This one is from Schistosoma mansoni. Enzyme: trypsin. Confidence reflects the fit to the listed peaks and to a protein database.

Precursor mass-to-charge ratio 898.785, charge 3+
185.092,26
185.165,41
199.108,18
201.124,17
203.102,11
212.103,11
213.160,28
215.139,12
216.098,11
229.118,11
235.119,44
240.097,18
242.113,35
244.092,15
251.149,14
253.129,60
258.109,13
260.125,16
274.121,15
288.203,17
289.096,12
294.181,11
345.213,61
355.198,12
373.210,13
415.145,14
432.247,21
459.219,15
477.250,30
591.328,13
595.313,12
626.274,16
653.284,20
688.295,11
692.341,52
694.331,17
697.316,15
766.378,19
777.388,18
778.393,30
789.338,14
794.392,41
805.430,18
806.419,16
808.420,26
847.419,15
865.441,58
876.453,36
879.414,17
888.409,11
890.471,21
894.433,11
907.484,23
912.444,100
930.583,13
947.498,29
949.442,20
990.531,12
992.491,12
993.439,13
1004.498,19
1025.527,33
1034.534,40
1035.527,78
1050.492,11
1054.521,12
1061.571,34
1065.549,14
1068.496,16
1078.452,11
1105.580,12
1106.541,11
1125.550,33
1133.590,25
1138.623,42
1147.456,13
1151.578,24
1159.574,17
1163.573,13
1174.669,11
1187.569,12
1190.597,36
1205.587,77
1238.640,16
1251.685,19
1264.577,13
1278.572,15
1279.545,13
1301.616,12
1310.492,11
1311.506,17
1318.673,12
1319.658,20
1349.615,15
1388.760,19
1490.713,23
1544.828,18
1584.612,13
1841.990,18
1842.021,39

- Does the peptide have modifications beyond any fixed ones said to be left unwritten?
  Yes. Mods: carbamidomethylation on C24.

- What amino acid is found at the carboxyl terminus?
  Lysine (K).

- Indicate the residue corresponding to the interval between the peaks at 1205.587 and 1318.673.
  A residue mass of 113.084, that of leucine or isoleucine (L/I), matches the observed gap of 113.086.

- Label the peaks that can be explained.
  477.250 → y4
692.341 → y6 +SQ
805.430 → y7 +L
876.453 → y8 +A
947.498 → y9 +A
1034.534 → y10 +S
1133.590 → y11 +V
1319.658 → y13 +DA
213.160 → b2 +VL
794.392 → b7
865.441 → b8 +A
1205.587 → b12
1318.673 → b13 +I
1490.713 → b15 +GD
1068.496 → y22-NH3(2+)
847.419 → b8-H2O
1187.569 → b12-H2O
185.165 → a2
244.092 → internal-EGG

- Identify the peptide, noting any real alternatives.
  VLTVEDHAPEGGIGDAVSAALSQC[Carbamidomethyl]GIK (prob. 0.99)

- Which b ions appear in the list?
  b2, b7, b8, b12, b13 and b15.

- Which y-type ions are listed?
  y4, y6, y7, y8, y9, y10, y11 and y13.

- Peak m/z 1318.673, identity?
  You are looking at b13 at m/z 1318.673, which corresponds to the first 13 residues (VLTVEDHAPEGGI), charge 1+.